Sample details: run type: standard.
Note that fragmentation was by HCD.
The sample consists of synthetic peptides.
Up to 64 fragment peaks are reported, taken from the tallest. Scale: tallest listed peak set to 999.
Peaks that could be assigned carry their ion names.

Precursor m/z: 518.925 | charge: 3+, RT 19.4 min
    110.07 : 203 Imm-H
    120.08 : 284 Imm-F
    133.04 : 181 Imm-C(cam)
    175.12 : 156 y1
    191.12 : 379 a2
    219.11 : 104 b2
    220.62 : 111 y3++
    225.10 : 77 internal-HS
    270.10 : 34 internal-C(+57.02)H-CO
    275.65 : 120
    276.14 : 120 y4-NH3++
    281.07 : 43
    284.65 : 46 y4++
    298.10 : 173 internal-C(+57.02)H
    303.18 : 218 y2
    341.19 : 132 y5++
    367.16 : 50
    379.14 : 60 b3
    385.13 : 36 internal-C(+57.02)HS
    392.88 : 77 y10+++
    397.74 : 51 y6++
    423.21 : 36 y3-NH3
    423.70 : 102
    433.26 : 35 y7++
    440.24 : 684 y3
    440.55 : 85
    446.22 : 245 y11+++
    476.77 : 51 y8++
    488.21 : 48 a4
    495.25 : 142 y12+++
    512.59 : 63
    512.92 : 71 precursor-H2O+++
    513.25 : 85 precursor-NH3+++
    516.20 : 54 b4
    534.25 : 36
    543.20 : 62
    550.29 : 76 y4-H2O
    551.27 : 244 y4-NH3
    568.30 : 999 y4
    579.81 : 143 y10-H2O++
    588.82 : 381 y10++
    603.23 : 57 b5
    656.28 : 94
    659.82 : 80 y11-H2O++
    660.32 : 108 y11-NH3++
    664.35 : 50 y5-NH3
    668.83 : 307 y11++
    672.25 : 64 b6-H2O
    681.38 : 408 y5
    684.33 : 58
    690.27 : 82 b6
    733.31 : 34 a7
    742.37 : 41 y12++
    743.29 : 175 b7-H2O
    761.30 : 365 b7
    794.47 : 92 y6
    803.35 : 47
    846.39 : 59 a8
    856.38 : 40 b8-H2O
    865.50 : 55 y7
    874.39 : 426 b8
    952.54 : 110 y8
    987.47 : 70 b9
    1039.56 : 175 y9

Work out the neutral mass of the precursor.
Take the m/z, subtract 1.00728, multiply what remains by 3, and you get 1553.753 Da.

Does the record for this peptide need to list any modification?
Yes - carbamidomethylation on C3.

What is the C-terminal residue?
Arginine [R].

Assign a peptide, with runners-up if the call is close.
1) AFC(+57.02)HSSALIQHQR (99%)